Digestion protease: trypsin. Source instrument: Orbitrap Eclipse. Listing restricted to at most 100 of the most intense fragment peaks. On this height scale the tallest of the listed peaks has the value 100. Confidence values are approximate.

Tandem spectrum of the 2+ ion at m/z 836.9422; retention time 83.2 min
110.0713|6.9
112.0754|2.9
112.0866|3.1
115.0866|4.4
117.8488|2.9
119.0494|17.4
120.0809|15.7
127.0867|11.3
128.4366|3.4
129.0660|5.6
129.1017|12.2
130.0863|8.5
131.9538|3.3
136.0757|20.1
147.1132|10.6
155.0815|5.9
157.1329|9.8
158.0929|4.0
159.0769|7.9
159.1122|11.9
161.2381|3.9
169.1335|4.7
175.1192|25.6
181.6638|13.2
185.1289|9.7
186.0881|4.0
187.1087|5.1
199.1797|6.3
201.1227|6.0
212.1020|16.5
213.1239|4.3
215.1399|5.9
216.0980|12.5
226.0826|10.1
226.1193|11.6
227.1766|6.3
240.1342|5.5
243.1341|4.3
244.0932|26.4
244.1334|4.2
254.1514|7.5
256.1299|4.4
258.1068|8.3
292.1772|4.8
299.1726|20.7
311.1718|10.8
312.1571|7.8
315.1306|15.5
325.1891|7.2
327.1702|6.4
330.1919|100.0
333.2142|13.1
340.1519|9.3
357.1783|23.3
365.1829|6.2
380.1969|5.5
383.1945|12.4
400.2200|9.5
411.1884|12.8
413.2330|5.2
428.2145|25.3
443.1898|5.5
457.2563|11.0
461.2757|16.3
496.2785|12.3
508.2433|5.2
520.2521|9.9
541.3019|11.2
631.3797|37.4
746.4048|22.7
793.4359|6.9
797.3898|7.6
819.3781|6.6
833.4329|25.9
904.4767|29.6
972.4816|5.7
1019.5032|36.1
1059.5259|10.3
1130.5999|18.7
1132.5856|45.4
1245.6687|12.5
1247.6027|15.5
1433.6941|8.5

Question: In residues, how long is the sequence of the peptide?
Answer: 17 amino acid residues.

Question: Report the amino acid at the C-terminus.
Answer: K, lysine.

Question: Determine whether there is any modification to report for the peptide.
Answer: Yes, the peptide has deamidation on N10.

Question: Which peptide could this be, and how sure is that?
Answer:
1) LANEILDASN(+0.98)GLGASVK: confident

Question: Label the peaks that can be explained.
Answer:
y1-H2O: 129.1017
y1-NH3: 130.0863
y1: 147.1132
a2: 157.1329
b2: 185.1289
GAS internal: 216.0980
b3: 299.1726
ANE internal: 315.1306
y3: 333.2142
NEI internal: 357.1783
a4: 400.2200
b4-NH3: 411.1884
b4: 428.2145
y5: 461.2757
b5: 541.3019
y7: 631.3797
y8: 746.4048
y9: 833.4329
y10: 904.4767
y11: 1019.5032
y12: 1132.5856
y13: 1245.6687

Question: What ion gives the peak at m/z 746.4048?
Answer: It is y8 at m/z 746.4048: the last 8 residues (NGLGASVK), charge 1+.

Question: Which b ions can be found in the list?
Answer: b2, b3, b4 and b5.